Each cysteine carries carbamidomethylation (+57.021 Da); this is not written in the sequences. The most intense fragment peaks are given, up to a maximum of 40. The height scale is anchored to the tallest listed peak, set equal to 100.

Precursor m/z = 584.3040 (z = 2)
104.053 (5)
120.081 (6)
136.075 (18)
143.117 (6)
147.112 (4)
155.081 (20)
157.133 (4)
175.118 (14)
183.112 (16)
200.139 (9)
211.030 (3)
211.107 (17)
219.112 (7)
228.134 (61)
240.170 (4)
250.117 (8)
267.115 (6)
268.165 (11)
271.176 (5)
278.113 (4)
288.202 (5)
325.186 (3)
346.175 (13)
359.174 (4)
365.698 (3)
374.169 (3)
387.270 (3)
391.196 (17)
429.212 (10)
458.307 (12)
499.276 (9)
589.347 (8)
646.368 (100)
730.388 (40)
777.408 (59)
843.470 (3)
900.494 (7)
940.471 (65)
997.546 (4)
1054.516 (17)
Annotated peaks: 175.118 (y1 +R); 288.202 (y2 +I); 387.270 (y3 +V); 458.307 (y4 +A); 589.347 (y5 +M); 646.368 (y6 +G); 777.408 (y7 +M); 940.471 (y8 +Y); 1054.516 (y9 +N); 228.134 (b2 +LN); 391.196 (b3 +Y); 271.176 (y2-NH3); 211.107 (b2-NH3); 374.169 (b3-NH3); 200.139 (a2); 250.117 (internal NY-CO); 278.113 (internal NY); 359.174 (internal GMAV); 104.053 (immonium M); 136.075 (immonium Y)
Top hit: LNYMGMAVIR
Match confidence: 99%
PTMs: none
Formula: C51H86N14O13S2
Monoisotopic mass: 1166.5940 Da
Mass error: -0.5 ppm
Share of listed intensity explained: 71%
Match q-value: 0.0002
Measured neutral mass: 1166.593 Da
Order not fixed by the main ion series: none

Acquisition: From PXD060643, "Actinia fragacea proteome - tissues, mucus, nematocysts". The sample material stems from Actinia fragacea. Sample conditions: material: nematocysts; extract: SDT buffer protein extract, trypsin digest. The proteins underwent trypsin digestion. Measurements were performed with Q Exactive HF as the instrument.